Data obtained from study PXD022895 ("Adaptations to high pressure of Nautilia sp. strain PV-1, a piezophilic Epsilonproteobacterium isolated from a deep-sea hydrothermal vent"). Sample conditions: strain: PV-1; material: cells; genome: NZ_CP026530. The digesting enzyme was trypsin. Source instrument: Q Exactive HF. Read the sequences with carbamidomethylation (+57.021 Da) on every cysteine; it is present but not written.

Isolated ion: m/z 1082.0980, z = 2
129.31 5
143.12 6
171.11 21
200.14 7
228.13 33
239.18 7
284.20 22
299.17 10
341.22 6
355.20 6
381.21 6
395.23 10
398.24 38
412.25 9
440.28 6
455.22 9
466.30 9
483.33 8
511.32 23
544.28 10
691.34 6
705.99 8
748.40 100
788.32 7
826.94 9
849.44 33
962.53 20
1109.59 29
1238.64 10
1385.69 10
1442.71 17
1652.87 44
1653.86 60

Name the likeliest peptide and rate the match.
AVLNLPLGFEFLTPGASAAFK
Reliability: 0.99

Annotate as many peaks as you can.
143.12 = a2 | 171.11 = b2 | 200.14 = int LN-CO | 228.13 = int LN | 284.20 = b3 | 341.22 = int LNL | 381.21 = b4-NH3 | 398.24 = b4 | 440.28 = int VLNL | 455.22 = int PGASAA | 483.33 = a5 | 511.32 = b5 | 544.28 = int PLGFE | 748.40 = y8 | 826.94 = y16++ | 849.44 = y9 | 962.53 = y10 | 1109.59 = y11 | 1238.64 = y12 | 1385.69 = y13 | 1652.87 = y16 | 1653.86 = y16 M+1

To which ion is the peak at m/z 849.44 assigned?
The peak at m/z 849.44 belongs to y9, i.e. the last 9 residues (TPGASAAFK), charge 1+.

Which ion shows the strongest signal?
Assignment for m/z 748.40: y8, i.e. the last 8 residues (PGASAAFK), charge 1+.

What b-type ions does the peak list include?
b2, b3, b4 and b5.